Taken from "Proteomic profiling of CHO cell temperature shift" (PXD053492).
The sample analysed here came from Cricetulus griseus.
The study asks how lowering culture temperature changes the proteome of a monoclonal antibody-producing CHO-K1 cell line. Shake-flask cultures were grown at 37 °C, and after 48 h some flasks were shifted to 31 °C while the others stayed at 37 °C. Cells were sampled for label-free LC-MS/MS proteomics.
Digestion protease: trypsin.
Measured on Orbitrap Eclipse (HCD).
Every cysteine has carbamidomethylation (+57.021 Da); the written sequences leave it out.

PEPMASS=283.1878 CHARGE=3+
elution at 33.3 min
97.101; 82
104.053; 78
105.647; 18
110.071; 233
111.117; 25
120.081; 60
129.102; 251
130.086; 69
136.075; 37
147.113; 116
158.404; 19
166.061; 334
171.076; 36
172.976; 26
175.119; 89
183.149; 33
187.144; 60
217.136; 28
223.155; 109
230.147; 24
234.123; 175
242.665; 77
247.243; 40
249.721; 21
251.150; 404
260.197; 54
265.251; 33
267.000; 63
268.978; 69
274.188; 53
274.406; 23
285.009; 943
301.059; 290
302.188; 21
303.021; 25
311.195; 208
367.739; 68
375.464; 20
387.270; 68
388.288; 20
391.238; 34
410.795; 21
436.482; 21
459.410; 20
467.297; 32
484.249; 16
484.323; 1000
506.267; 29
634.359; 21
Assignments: [(110.071, "imm(H)"), (175.119, "y1"), (242.665, "y4++"), (274.188, "y2"), (311.195, "y5++"), (367.739, "y6++"), (387.270, "y3"), (467.297, "y4-NH3"), (484.323, "y4")]
Candidate sequences:
* IIHPIVR, probability 99%
Modifications: none | Molecular formula: C40H70N12O8 | Share of listed intensity explained: 33% | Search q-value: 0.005